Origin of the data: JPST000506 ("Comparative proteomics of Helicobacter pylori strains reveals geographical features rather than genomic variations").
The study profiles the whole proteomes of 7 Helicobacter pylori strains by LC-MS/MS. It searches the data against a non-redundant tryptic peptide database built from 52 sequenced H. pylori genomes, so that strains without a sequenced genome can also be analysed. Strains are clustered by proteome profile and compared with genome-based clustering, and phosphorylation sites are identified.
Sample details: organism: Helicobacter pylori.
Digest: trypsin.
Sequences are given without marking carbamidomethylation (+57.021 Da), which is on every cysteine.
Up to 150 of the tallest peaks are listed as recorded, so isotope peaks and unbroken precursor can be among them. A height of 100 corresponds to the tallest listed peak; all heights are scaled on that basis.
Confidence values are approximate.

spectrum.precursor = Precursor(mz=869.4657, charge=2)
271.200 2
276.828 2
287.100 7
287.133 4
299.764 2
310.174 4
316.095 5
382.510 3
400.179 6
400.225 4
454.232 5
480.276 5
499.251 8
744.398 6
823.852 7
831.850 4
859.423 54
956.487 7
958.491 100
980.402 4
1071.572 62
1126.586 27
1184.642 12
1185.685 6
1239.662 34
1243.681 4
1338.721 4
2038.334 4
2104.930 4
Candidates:
#1 DGNLVIGLSNIFFSNK (confidence 90%)
Mods: none
Chemical formula: C79H124N20O24
Precursor error: +4.1 ppm
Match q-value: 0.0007
Order taken from the database: D1-N3, G7-L8, S9-F12, F13-K16
Annotated peaks:
287.100  b3
400.179  b4
499.251  b5
956.487  y8
1126.586  y10
1239.662  y11
1243.681  b12
1338.721  y12